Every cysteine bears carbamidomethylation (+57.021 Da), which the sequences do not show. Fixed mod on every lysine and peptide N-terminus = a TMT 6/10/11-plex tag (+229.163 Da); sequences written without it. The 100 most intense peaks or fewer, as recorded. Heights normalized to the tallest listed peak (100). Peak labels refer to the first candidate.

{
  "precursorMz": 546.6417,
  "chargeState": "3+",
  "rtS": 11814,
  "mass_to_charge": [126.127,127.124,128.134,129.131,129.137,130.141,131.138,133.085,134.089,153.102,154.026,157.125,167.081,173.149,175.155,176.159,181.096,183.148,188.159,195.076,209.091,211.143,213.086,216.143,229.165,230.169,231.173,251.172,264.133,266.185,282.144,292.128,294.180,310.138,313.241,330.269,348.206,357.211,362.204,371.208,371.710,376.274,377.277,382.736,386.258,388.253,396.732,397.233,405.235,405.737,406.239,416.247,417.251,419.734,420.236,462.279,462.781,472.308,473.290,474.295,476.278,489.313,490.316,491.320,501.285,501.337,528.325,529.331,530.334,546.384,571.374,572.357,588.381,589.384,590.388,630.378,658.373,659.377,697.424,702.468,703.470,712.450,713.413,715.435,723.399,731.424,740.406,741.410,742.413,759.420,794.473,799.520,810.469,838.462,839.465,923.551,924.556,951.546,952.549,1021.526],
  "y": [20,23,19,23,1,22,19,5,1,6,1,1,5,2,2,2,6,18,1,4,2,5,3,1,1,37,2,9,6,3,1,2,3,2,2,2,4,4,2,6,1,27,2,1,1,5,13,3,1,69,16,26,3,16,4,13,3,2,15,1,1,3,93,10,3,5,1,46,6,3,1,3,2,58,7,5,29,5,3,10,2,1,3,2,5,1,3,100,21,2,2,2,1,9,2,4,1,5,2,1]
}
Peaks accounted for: 741.41 b(4)-H3PO4, 490.32 y(2), 589.38 y(3), 529.33 b(2), 230.17 tag ion, 658.37 b(3), 376.27 y(1), 416.25 b(1), 127.12 reporter ion, 129.13 reporter ion, 130.14 reporter ion, 742.41 b(4)-H3PO4 13C, 126.13 reporter ion, 131.14 reporter ion, 128.13 reporter ion, 183.15 int PL-CO, 473.29 y(2)-NH3, 491.32 y(2) 13C, 702.47 y(4), 838.46 b(5)-H3PO4, 590.39 y(3) 13C, 530.33 b(2) 13C, 630.38 a(3), 951.55 b(6)-H3PO4, 659.38 b(3) 13C, 388.25 a(1), 501.34 a(2), 211.14 int PL, 417.25 b(1) 13C, 572.36 y(3)-NH3, 839.47 b(5)-H3PO4 13C, 377.28 y(1) 13C, 952.55 b(6)-H3PO4 13C, 472.31 y(2)-H2O, 799.52 y(5), 703.47 y(4) 13C, 231.17 tag ion 13C, 129.14 reporter ion, 474.30 y(2)-NH3 13C, 571.37 y(3)-H2O
Match: WLET(+79.97)PLVNK
Certainty: very strong
Not ruled out: -
Elemental formula: C68[13C]8H123N14[15N]2O21P; Intensity explained: 72%; Backbone bonds with an ion: 8 of 8; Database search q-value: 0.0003; Organism: Chlamydomonas reinhardtii; Measured neutral mass: 1636.903 Da

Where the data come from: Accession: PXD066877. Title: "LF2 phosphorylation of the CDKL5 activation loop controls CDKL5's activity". This sample is of Chlamydomonas reinhardtii origin. Experimental condition: method: TMT 6-plex, Q Exactive Plus. Protease: trypsin. How were the ions fragmented? By HCD.